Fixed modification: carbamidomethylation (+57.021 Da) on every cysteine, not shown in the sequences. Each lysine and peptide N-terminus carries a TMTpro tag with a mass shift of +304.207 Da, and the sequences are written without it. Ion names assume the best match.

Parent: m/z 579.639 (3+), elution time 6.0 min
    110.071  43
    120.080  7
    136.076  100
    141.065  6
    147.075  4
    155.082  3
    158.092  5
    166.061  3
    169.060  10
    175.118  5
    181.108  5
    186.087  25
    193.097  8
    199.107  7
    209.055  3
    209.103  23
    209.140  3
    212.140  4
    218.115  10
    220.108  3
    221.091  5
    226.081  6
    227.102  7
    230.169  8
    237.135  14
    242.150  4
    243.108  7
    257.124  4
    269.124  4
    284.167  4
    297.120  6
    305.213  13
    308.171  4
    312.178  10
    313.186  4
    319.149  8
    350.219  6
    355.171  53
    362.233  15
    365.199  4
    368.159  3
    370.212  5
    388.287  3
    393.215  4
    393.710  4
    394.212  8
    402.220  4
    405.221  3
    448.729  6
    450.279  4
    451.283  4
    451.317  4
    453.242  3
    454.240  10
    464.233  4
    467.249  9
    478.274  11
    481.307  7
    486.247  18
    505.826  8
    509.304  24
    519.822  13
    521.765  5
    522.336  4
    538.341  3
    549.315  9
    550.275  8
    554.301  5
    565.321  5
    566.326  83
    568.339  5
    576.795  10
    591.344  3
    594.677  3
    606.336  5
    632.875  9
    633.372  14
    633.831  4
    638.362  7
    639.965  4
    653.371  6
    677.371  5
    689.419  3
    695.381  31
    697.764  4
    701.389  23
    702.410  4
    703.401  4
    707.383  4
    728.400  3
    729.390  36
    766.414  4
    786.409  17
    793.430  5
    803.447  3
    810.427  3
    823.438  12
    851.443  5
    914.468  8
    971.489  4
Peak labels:
147.075: y1
218.115: y2
355.171: y3
454.240: y4
284.167: y5++
638.362: y6
695.381: y7
766.414: y8
823.438: y9
362.233: b1
509.304: b2
566.326: b3
729.390: b4
786.409: b5
914.468: b6
971.489: b7
481.307: a2
701.389: a4
158.092: int(GQ-CO)
181.108: int(HA-CO)
186.087: int(GQ)
193.097: int(GY-CO)
209.103: int(HA)
209.140: int(VH-CO)
221.091: int(GY)
237.135: int(VH)
242.150: int(GAL)
243.108: int(GQG)
257.124: int(QGA)
308.171: int(VHA)
313.186: int(AGAL)
350.219: int(LVH)
368.159: int(FGY)
110.071: H immonium
120.080: F immonium
136.076: Y immonium
305.213: intact tag
Suggested sequence: GFGYGQGAGALVHAQ
Certainty: 99%
Modified residues: only the fixed ones | Monoisotopic mass: 1735.8967 Da | Matched intensity: 64% | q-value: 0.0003 | Observed mass: 1735.895 Da | Residues whose order the peaks leave open: none

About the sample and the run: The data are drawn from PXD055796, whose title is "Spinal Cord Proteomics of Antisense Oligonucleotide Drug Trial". organism=Homo sapiens. Conditions of this sample: run type: fraction series; material: spinal cord tissue; extract: high-pH reversed-phase peptide fraction; fraction: 87. Digest: trypsin. Mass spectrometer Orbitrap Astral, fragmentation HCD.